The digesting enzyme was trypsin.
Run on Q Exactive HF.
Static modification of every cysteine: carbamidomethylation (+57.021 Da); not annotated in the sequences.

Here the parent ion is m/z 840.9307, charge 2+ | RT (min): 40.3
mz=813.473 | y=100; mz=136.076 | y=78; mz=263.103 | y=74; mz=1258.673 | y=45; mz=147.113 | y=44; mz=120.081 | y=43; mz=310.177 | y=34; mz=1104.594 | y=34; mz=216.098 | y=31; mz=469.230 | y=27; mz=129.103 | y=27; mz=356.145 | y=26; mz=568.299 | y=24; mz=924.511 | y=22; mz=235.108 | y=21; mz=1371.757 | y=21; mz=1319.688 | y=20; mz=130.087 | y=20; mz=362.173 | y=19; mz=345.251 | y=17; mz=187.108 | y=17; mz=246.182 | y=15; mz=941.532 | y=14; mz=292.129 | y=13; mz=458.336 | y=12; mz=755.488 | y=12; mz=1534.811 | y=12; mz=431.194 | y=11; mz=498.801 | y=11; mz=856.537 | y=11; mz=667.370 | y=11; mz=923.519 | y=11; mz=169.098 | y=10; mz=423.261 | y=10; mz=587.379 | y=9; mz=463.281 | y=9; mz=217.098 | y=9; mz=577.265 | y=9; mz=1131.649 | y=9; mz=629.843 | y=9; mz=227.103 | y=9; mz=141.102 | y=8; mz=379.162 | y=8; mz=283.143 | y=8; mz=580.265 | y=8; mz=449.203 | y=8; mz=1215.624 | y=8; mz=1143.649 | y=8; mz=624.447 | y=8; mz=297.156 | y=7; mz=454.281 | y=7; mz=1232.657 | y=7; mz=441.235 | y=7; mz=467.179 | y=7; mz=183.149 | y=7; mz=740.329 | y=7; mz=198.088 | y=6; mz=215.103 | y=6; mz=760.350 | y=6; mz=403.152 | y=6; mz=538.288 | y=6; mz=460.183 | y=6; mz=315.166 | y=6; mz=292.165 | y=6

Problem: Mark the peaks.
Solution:
147.113  y1
246.182  y2
345.251  y3
458.336  y4
587.379  y5
813.473  y7
941.532  y8
1104.594  y9
1232.657  y10
1319.688  y11
263.103  b2
362.173  b3
449.203  b4
577.265  b5
740.329  b6
129.103  y1-H2O
130.087  y1-NH3
923.519  y8-H2O
924.511  y8-NH3
1215.624  y10-NH3
431.194  b4-H2O
235.108  a2
169.098  internal VS-H2O
187.108  internal VS
198.088  internal SQ-H2O
215.103  internal DV
216.098  internal SQ
227.103  internal PE
292.129  internal QY
297.156  internal VSQ-H2O
315.166  internal VSQ
356.145  internal PEE
379.162  internal SQY
469.230  internal PEEI
568.299  internal PEEIV
667.370  internal PEEIVV
120.081  immonium F
136.076  immonium Y

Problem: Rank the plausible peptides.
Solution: FDVSQYQPEEIVVK
Confidence: 0.99

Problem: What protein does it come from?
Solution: Heat shock protein 20.6 (Q0ZLZ3, Locusta migratoria), residues 98 to 111.

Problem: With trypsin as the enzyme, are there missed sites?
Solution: No site was missed.